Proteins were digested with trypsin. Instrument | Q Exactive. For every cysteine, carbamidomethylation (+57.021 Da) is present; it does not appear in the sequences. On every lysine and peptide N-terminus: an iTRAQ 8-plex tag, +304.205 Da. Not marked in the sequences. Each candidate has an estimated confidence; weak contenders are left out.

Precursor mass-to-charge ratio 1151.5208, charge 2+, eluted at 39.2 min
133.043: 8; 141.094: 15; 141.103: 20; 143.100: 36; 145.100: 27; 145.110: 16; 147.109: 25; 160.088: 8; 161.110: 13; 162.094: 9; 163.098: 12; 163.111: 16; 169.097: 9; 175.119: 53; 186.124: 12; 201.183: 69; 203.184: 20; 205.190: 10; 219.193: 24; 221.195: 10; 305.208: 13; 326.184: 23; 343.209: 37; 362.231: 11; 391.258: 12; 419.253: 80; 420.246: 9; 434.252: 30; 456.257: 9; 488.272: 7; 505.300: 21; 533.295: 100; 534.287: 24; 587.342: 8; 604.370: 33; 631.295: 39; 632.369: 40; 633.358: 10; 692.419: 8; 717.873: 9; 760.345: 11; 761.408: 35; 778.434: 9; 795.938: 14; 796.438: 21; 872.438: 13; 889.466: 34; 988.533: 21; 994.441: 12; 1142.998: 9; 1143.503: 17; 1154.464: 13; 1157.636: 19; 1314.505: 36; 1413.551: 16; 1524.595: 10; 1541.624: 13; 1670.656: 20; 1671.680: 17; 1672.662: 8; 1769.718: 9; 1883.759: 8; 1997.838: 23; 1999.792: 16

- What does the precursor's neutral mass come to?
  2301.027 Da, the result of (m/z minus 1.00728) times 2.

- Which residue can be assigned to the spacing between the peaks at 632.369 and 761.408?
  The peaks are 129.039 apart, matching glutamate (E) with residue mass 129.043.

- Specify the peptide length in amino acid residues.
  16 residues in total.

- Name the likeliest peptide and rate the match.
  NNVEQVCCSFECQPAR
Est. probability: 0.99
Next best: nothing close

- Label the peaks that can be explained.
  175.119: y1, 343.209: y3, 631.295: y5, 760.345: y6, 994.441: y8, 1154.464: y9, 1314.505: y10, 1413.551: y11, 1541.624: y12, 1670.656: y13, 1769.718: y14, 1883.759: y15, 419.253: b1, 533.295: b2, 632.369: b3, 761.408: b4, 889.466: b5, 988.533: b6, 326.184: y3-NH3, 1524.595: y12-NH3, 872.438: b5-NH3, 391.258: a1, 505.300: a2, 604.370: a3, 1142.998: prec-NH3(2+), 141.103: internal-PA-CO, 169.097: internal-PA, 133.043: imm(C(cam)), 1143.503: prec-NH3(2+) M+1

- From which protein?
  Collagen alpha-1(VI) chain (COL6A1, P12109), residues 241 to 256.

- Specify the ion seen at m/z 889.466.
  The signal at m/z 889.466 corresponds to b5, namely the first 5 residues (NNVEQ), charge 1+.